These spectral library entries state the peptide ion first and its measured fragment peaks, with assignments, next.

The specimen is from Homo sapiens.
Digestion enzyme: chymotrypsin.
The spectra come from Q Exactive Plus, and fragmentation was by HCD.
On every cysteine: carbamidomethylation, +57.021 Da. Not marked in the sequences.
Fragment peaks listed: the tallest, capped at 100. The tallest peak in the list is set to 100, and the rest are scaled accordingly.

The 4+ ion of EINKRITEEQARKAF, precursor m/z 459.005
(101.07;3) = imm(Q)
(102.06;8) = a1
(110.07;4)
(115.09;2)
(120.08;78) = imm(F)
(129.07;6)
(129.10;36)
(132.10;5)
(136.08;3)
(157.10;6)
(166.09;23) = y1
(169.13;4)
(197.13;21)
(215.14;19) = a2
(225.12;4) = b2-H2O
(226.12;3)
(237.12;3) = y2
(312.18;3) = b5-H2O++
(341.15;3)
(342.13;2)
(351.70;2)
(352.20;3) = y6-NH3++
(354.73;4)
(398.72;2)
(405.25;2)
(406.23;4)
(406.48;2)
(408.73;3)
(413.23;2)
(416.23;8) = y7-H2O++
(417.73;6)
(417.99;3)
(419.25;2) = b7-H2O++
(425.23;3) = y7++
(438.74;5)
(443.00;17)
(443.25;15)
(444.59;7)
(450.00;4)
(450.25;14) = y11+++
(450.50;6)
(453.27;3)
(454.50;100) = p-H2O++++
(454.75;74) = p-NH3++++
(472.24;4)
(475.94;2)
(481.94;2)
(487.26;3)
(488.27;3)
(489.75;3) = y8++
(489.94;2)
(490.27;2) = b12+++
(492.78;4) = b8++
(492.95;9) = y12+++
(496.26;2)
(508.27;2)
(519.62;3)
(521.29;3)
(525.29;10)
(526.96;10)
(530.96;30) = y13+++
(532.96;4) = b13+++
(535.30;2)
(535.63;3)
(536.78;3)
(539.29;4)
(540.28;6) = y9++
(541.31;8)
(544.63;3)
(544.97;7)
(545.78;4)
(548.29;4) = b9-H2O++
(550.64;15)
(550.97;20)
(554.30;4)
(556.64;53) = b14+++
(556.81;3)
(561.31;10)
(562.65;7)
(566.32;6)
(568.66;7) = y14+++
(572.31;2)
(588.33;6)
(592.36;5) = y5
(593.35;2)
(601.84;2)
(602.33;4)
(606.33;2)
(610.84;28)
(614.82;5)
(623.34;6)
(623.83;8)
(677.88;3)
(713.41;3)
(720.41;3) = y6
(722.41;7)
(749.44;6)
(777.43;2)
(789.93;2) = b13-H2O++
(905.53;4)
How sure: confident, 99%

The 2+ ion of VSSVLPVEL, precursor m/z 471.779
(102.06;32) = imm(E)
(102.07;6)
(110.07;7)
(120.08;36)
(124.08;5)
(129.10;9)
(132.10;79) = y1
(133.09;13)
(136.08;3)
(141.10;3)
(157.06;3)
(157.13;5)
(159.11;15) = a2
(166.09;5)
(169.10;4) = b2-H2O
(169.13;37) = internal PV-CO
(173.13;3)
(177.11;3)
(183.15;3) = internal LP-CO
(185.16;10) = internal VL-CO
(187.11;17) = b2
(188.07;3)
(197.13;70) = internal PV
(199.11;4)
(199.18;5)
(201.12;5) = internal VE-CO
(210.15;3)
(211.14;6) = internal LP
(213.16;11) = internal VL
(214.16;3)
(215.14;4)
(225.12;6)
(227.10;7)
(227.18;8)
(229.12;13) = internal VE
(238.12;8)
(243.11;4)
(243.13;100) = y2-H2O
(245.19;4)
(255.17;3)
(256.13;39) = b3-H2O
(261.14;13) = y2
(274.14;26) = b3
(282.18;4) = internal SVL-H2O
(284.16;3)
(292.18;3)
(296.20;6)
(298.18;3)
(300.19;6) = internal SVL
(310.21;5) = internal VLP
(313.15;4)
(324.19;3)
(326.17;45) = internal PVE
(327.20;7)
(340.19;3)
(342.20;3) = y3-H2O
(345.21;8) = a4
(351.20;5)
(353.18;5)
(355.20;17) = b4-H2O
(359.23;6)
(360.21;3) = y3
(365.22;5)
(369.21;14)
(373.21;10) = b4
(387.22;25) = internal SSVL
(397.25;3)
(398.67;3)
(411.26;3)
(419.90;2)
(423.26;5)
(423.64;4)
(425.24;7)
(427.26;5)
(439.26;10) = y4-H2O
(450.27;5)
(452.25;7)
(457.26;30) = y4
(458.30;11)
(468.28;12) = b5-H2O
(478.30;4)
(486.29;22) = b5
(512.27;4)
(547.32;3)
(551.32;5)
(552.33;2)
(565.33;5) = b6-H2O
(569.33;3)
(570.35;4) = y5
(581.29;3)
(583.35;12) = b6
(594.91;4)
(615.79;6)
(670.38;3)
(672.34;4)
(680.36;2)
(682.42;4) = b7
(712.39;2)
(713.37;3)
(742.50;2)
How sure: confident, 99%

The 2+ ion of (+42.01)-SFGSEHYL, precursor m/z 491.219
(101.07;2)
(102.06;5) = a1
(103.05;2)
(104.05;2)
(110.07;11) = imm(H)
(120.08;100) = imm(F)
(127.09;1)
(129.07;1)
(129.10;13)
(130.05;3) = b1
(132.10;7) = y1
(133.04;1)
(136.08;12) = imm(Y)
(143.12;1)
(155.08;4)
(156.08;2)
(159.09;2)
(165.05;2)
(166.09;9)
(169.13;1)
(173.13;1)
(177.10;2) = internal FG-CO
(182.08;3)
(183.11;1)
(183.15;1)
(185.16;7)
(187.11;1)
(187.14;3)
(188.07;2)
(197.13;2)
(199.18;1)
(200.14;1)
(201.12;3)
(203.10;1)
(205.10;4) = internal FG
(210.02;2)
(213.16;2)
(215.14;2)
(223.11;1)
(227.05;1)
(229.15;2)
(245.18;2)
(249.10;2) = internal EH-H2O
(249.16;1)
(259.11;7) = b2-H2O
(261.16;2)
(263.14;6)
(267.11;3) = internal EH
(273.13;1) = internal HY-CO
(277.12;2) = b2
(279.13;3)
(286.12;1)
(295.17;3) = y2
(301.13;2) = internal HY
(336.13;2) = internal SEH-H2O
(354.14;3) = internal SEH
(366.87;2)
(367.21;2)
(383.17;3)
(393.15;1)
(411.16;9) = internal GSEH
(411.78;1)
(417.69;1) = y7-H2O++
(420.57;1)
(426.70;2) = y7++
(432.22;6) = y3
(463.24;2)
(476.80;1)
(507.76;2)
(517.20;2)
(533.23;1)
(546.23;4)
(549.81;2)
(550.31;3)
(556.21;1)
(561.26;1) = y4
(563.80;2)
(564.30;3)
(574.23;9)
(580.84;1)
(607.99;1)
(608.33;2)
(615.34;1)
(629.35;3)
(648.30;6) = y5
(668.44;2)
(687.30;4) = y6-H2O
(705.32;17) = y6
(736.32;2)
(737.46;2)
(753.88;1)
(852.38;2) = y7
How sure: confident, 99%

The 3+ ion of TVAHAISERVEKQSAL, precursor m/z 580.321
(101.07;7) = imm(Q)
(104.05;19)
(110.07;70) = imm(H)
(120.08;4)
(129.10;20)
(131.08;5)
(132.10;7) = y1
(136.08;5)
(155.12;5)
(156.08;100)
(159.08;5)
(166.05;4)
(173.13;52) = a2
(178.05;6)
(181.11;5)
(183.11;7) = b2-H2O
(188.07;6)
(200.14;56)
(201.12;21) = b2
(203.14;4) = y2
(209.10;20)
(210.03;16)
(211.08;4)
(211.11;5)
(223.16;4)
(228.13;23)
(233.10;14)
(239.11;7)
(251.15;7)
(253.17;5)
(257.12;15)
(261.09;9)
(280.14;7) = internal AHA
(284.12;4)
(326.13;5)
(343.16;8)
(376.12;9)
(381.22;4) = a4
(384.16;5)
(392.21;33)
(408.72;10)
(409.22;10) = b4
(449.72;9)
(469.91;4)
(480.26;4) = b5
(489.93;21) = y13+++
(500.33;3)
(513.61;18) = y14+++
(514.23;7)
(514.74;4)
(523.27;5)
(527.30;6)
(536.62;4)
(542.63;4)
(546.64;4) = y15+++
(547.61;9)
(548.27;4)
(552.36;18)
(556.76;6)
(562.24;4)
(562.75;4)
(570.75;9)
(571.25;13)
(571.74;6)
(573.81;5) = y10++
(574.32;5) = p-H2O+++
(574.65;6) = p-NH3+++
(600.34;4)
(616.33;3)
(620.32;10)
(625.33;4)
(628.34;4)
(630.35;6) = y11++
(665.87;22) = y12++
(668.85;8)
(670.33;4)
(704.37;7)
(719.39;5)
(725.38;4) = b13++
(734.40;15) = y13++
(743.37;4)
(752.44;17)
(761.40;5) = y14-NH3++
(769.92;26) = y14++
(774.34;4)
(783.41;11)
(816.44;37)
(858.41;6)
(867.47;9)
(874.40;5)
(898.44;17)
(902.40;14)
(931.46;23)
(959.43;9)
(960.42;3)
(975.46;12)
(985.43;8)
(1003.45;23)
(1027.48;11)
(1330.71;4)
How sure: confident, 99%

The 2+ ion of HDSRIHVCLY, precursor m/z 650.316
(102.06;2)
(110.07;61) = imm(H)
(120.08;3)
(129.10;17)
(132.10;2)
(133.04;6) = imm(C(cam))
(136.08;6) = imm(Y)
(138.07;3)
(156.08;7)
(165.05;2)
(178.05;3)
(181.11;3)
(182.08;8) = y1
(183.11;4)
(210.03;9)
(212.04;2)
(226.12;3)
(235.08;2) = b2-H2O
(237.13;3) = internal HV
(246.13;22) = internal CL-CO
(251.15;2) = internal IH
(253.09;29) = b2
(253.16;3)
(260.11;13) = internal VC
(274.12;19) = internal CL
(282.18;3)
(295.17;9) = y2
(359.69;13)
(365.18;2) = b6-NH3++
(373.19;3) = internal VCL
(373.69;29) = b6++
(373.74;2)
(377.19;3)
(392.21;5)
(409.23;12)
(423.22;32) = b7++
(431.73;4)
(434.71;2)
(442.28;6)
(455.20;11) = y3
(457.73;37)
(480.24;2)
(480.73;2)
(489.24;35)
(494.23;3) = b8-H2O++
(494.29;3)
(494.73;6) = b8-NH3++
(496.22;6) = b4
(500.28;4)
(503.24;100) = b8++
(514.28;15)
(524.27;2) = y8++
(528.28;4)
(537.27;3)
(545.78;23)
(547.61;7)
(547.94;5)
(548.28;4)
(551.27;2) = b9-NH3++
(554.26;2) = y4
(559.78;30) = b9++
(564.30;4)
(565.35;3)
(568.78;5)
(581.31;4) = a5
(593.35;4)
(608.31;2)
(609.31;6) = b5
(614.84;3)
(617.70;9)
(618.04;7)
(618.37;2)
(622.33;2)
(627.32;3)
(628.34;2)
(628.82;4)
(641.31;4) = p-H2O++
(641.80;5) = p-NH3++
(662.37;2)
(691.32;4) = y5
(708.38;2)
(709.85;2)
(718.38;3) = a6
(729.39;2)
(736.39;4)
(737.38;2)
(743.37;2)
(746.37;25) = b6
(753.38;3)
(817.44;14) = a7
(820.92;2)
(828.42;2) = b7-NH3
(845.44;24) = b7
(858.41;11)
(868.41;2)
(914.46;7)
(1005.46;3) = b8
(1047.54;19) = y8
(1055.58;2)
(1162.57;19) = y9
How sure: confident, 99%